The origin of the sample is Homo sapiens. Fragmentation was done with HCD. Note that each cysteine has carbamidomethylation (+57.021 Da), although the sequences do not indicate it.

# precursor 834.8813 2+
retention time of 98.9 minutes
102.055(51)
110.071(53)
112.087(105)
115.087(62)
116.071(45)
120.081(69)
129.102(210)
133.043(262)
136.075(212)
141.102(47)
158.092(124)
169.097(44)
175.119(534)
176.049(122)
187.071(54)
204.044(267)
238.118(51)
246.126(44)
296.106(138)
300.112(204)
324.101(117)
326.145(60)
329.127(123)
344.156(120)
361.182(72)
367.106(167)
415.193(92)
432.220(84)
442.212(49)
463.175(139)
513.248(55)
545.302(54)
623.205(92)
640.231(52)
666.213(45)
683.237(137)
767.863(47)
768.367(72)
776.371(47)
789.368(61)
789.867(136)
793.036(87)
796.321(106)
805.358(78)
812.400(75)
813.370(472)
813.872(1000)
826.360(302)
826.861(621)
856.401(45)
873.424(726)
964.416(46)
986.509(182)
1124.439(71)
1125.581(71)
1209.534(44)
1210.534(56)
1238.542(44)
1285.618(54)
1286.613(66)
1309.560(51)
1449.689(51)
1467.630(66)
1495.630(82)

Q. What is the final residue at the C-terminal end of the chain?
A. Arginine (R).

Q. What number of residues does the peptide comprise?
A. It contains 13 residues.

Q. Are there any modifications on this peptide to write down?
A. Yes, as follows: carbamylation on the N-terminus.

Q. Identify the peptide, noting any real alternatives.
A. [+43.0058]-CYCRIPACIAGER, 99%

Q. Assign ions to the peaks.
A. {"imm. E": 102.055, "imm. R-NH3": 112.087, "imm. C(cam)": 133.043, "imm. Y": 136.075, "internal PA-CO": 141.102, "y1-NH3": 158.092, "internal PA": 169.097, "y1": 175.119, "a1": 176.049, "internal GE": 187.071, "b1": 204.044, "internal YC-CO": 296.106, "internal YC": 324.101, "internal PAC": 329.127, "y3-NH3": 344.156, "y3": 361.182, "b2": 367.106, "y4-NH3": 415.193, "y4": 432.220, "internal IPAC": 442.212, "internal PACIA": 513.248, "y5": 545.302, "b4-NH3": 666.213, "b4": 683.237, "y7": 776.371, "b5": 796.321, "precursor-NH3 2+": 826.360, "y8-NH3": 856.401, "y8": 873.424, "b7": 964.416, "y9": 986.509, "b8": 1124.439, "y10-NH3": 1125.581, "y11-NH3": 1285.618, "y11-NH3 isotope": 1286.613}

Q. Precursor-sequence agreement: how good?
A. From the calculated m/z, 834.8738, an error of +9.0 ppm follows.

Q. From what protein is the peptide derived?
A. Neutrophil defensin 3 (DEFA3, P59666), residues 66 to 78; it is shared, with other genes numbering 1.

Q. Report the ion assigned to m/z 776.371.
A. You are looking at y7 at m/z 776.371, which corresponds to the last 7 residues (ACIAGER), charge 1+.